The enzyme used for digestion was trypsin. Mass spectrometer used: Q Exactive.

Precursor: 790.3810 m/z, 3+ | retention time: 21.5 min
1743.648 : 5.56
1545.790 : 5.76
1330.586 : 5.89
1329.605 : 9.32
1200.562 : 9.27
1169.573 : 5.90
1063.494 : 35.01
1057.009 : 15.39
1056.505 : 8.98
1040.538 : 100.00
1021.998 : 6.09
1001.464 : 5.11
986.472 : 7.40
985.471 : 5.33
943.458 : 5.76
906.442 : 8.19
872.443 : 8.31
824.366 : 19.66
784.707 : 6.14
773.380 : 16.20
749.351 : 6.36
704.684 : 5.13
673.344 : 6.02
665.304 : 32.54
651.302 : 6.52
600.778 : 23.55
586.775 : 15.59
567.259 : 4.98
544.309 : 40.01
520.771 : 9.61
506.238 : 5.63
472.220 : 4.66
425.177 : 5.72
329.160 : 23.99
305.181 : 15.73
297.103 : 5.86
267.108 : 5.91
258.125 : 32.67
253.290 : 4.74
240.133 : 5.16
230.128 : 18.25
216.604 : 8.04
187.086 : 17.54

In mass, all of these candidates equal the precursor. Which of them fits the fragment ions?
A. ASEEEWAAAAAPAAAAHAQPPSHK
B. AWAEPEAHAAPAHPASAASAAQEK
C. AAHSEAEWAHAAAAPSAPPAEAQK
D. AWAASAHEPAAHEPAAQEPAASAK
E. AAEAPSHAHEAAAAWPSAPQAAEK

AWAASAHEPAAHEPAAQEPAASAK, choice D. Looking at matched b and y ions, we get 0 for A, 3 for B, 1 for C, 21 for D and 0 for E.

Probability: 0.99
Fragment ions:
y11	1040.54
y6	544.31
b11	1063.49
b2	258.13
b13++	665.30
b3	329.16
b12++	600.78
b8	824.37
a2	230.13
y16++	773.38
y3	305.18
y22++ iso1	1057.01
y11++	520.77
b13	1329.61
b12	1200.56
y22++	1056.51
y9	872.44
y18++	906.44
b15++	749.35
precursor-NH3+++	784.71
y7	673.34
internal HE	267.11
y12	1169.57
y16	1545.79
internal SAHE	425.18
internal PAAHE	506.24
y20++	985.47
internal PAA	240.13